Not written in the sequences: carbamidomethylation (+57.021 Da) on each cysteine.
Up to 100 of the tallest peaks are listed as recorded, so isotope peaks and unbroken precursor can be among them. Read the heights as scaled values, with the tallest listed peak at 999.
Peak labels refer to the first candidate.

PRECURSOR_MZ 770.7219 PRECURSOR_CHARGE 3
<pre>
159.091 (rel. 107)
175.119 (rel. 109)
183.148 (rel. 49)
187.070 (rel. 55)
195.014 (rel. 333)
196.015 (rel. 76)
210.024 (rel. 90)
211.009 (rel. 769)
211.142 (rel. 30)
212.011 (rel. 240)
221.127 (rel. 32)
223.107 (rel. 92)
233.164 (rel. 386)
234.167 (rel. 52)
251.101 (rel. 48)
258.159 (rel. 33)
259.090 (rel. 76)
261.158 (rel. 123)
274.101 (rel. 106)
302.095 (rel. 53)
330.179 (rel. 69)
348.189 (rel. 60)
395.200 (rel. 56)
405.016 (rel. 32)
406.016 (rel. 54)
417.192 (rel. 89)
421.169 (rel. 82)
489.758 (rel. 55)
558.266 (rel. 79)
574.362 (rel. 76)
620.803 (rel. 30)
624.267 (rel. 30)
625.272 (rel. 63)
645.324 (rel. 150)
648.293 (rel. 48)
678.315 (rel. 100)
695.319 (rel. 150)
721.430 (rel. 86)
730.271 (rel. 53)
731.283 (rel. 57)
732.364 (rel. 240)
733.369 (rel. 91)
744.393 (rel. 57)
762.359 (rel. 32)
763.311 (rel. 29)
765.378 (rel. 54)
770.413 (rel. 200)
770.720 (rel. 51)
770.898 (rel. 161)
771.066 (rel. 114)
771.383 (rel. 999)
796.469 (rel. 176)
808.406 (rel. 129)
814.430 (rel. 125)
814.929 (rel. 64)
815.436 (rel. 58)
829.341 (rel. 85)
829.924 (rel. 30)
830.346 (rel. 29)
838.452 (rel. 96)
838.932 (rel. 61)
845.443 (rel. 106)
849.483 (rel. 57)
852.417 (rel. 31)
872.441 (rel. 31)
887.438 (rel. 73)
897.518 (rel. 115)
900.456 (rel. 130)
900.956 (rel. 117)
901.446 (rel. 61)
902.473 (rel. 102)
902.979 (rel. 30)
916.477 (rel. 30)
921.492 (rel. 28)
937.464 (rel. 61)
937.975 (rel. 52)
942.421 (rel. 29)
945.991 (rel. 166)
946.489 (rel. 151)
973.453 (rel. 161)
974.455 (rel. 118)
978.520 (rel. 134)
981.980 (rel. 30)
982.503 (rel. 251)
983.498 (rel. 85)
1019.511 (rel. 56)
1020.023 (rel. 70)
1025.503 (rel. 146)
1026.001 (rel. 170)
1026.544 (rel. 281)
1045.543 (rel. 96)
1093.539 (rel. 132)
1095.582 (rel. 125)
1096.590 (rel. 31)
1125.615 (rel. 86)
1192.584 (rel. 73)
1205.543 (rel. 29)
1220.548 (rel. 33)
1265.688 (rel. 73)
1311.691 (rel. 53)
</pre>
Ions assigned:
- y1, 175.119
- y6, 645.324
- y7, 732.364
- y8, 845.443
- y9, 982.503
- y10, 1095.582
- y12, 1265.688
- y16^2+, 814.430
- y18^2+, 900.456
- y19^2+, 981.980
- y20^2+, 1025.503
- b2, 261.158
- b3, 348.189
- y19-NH3^2+, 973.453
- b3-H2O, 330.179
- b18-H2O^2+, 901.446
- a2, 233.164
- precursor^3+, 770.720
- a2 13C, 234.167
- y7 13C, 733.369
- y16^2+ 13C, 814.929
- y16^2+ 13C2, 815.436
- y18^2+ 13C, 900.956
- y9 13C, 983.498
- y20^2+ 13C, 1026.001
- y10 13C, 1096.590
Top candidate: FISYGN[+0.9840]GASFGIIHISPGTSQR
Certainty: 99%
Other candidates: -
Formula: C104H156N28O32
Calculated monoisotopic mass: 2309.1440 Da
Error: -0.1 ppm
Explained intensity: 28%
Observed mass: 2309.144 Da
Order taken from the database: F1-I2, G5-N6, G7-F10, G11-I12, P17-Q21

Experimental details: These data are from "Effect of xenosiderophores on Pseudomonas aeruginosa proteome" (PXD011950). Sample from Pseudomonas aeruginosa PAO1. Experimental condition: strain: PAO1; material: cell lysate; medium: iron-starvation medium. Enzymatic digestion was performed using trypsin. Acquisition was done on Q Exactive.